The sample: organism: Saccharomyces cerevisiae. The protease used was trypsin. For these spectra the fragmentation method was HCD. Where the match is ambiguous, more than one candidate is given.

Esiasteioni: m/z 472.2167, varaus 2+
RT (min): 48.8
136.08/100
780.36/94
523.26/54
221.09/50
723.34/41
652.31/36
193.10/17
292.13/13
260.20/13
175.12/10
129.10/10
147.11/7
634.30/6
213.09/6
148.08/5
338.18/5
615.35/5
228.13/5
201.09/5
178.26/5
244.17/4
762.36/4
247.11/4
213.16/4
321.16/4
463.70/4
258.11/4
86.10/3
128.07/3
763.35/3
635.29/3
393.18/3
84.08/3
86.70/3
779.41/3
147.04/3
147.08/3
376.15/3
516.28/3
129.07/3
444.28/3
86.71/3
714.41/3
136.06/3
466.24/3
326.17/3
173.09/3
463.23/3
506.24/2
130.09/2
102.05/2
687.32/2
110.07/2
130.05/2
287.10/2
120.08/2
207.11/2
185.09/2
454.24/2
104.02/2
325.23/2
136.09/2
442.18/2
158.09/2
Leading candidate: YGAEGQYR
Estimated probability: 99%
Next best: none
Modifications: none
Theoretical neutral mass: 942.4195 Da
Error: -0.7 ppm
Cleavages seen: 7 of 7
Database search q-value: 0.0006
Peaks accounted for: 102.05 (E immonium), 129.07 (int. GA), 136.08 (Y immonium), 158.09 (y1-NH3), 173.09 (int. AE-CO), 175.12 (y1), 193.10 (a2), 201.09 (int. AE), 221.09 (b2), 258.11 (int. GAE), 292.13 (b3), 321.16 (y2-NH3), 338.18 (y2), 463.70 (precursor-NH3^2+), 466.24 (y3), 506.24 (y4-NH3), 523.26 (y4), 634.30 (y5-H2O), 652.31 (y5), 723.34 (y6), 762.36 (y7-H2O), 780.36 (y7)